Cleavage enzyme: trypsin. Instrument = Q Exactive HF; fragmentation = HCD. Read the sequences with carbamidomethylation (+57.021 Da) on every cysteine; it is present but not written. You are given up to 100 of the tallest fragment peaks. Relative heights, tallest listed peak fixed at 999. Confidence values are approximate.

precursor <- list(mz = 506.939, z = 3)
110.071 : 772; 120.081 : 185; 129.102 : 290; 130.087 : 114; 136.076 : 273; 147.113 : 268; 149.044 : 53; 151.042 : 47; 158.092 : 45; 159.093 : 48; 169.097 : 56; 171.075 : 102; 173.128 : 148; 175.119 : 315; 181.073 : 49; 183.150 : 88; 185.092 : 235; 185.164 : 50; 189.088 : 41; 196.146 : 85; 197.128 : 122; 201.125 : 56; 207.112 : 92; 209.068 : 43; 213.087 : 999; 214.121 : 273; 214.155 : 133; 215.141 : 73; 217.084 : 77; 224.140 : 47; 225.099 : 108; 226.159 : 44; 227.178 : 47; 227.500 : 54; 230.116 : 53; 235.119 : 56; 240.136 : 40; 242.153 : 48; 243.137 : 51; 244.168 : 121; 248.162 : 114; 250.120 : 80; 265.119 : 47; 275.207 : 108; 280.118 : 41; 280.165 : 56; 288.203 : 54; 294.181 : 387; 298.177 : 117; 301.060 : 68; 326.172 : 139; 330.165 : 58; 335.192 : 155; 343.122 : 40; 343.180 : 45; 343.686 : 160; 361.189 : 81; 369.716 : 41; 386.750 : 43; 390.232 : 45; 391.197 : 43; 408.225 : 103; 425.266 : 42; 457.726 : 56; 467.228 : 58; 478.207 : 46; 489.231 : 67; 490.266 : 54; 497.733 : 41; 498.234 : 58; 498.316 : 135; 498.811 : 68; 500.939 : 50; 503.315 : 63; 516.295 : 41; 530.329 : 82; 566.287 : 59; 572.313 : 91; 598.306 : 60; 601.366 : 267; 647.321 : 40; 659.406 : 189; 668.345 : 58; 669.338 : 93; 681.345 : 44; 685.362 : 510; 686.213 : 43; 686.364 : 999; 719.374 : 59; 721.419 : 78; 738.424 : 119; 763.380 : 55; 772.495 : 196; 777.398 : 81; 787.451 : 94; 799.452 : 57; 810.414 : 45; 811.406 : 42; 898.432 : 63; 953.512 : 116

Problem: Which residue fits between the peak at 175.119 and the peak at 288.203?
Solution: The gap amounts to 113.084; the matching residue is leucine or isoleucine (L/I) at residue mass 113.084.

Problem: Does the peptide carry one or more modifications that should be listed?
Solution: No, none to report.

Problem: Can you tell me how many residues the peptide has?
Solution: 13 residues.

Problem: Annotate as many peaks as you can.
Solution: H immonium at 110.071, y1 at 175.119, y5 at 601.366, y6 at 738.424, y8 at 953.512, b2 at 225.099, y4 at 530.329, b5 at 566.287, b4 at 467.228, b7-18 at 763.380, y2 at 288.203, precursor-18(3+) at 500.939, y1-17 at 158.092, b7(2+) at 391.197, y6(2+) at 369.716

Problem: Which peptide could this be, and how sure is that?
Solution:
- HSELVNTHAELLR [0.99]
Looks chimeric with: QILGVIDKK/2 at m/z 507.32, with y1 at 147.113, y2 at 275.207, y3 at 390.232, y4 at 503.315, y6 at 659.406, y7 at 772.495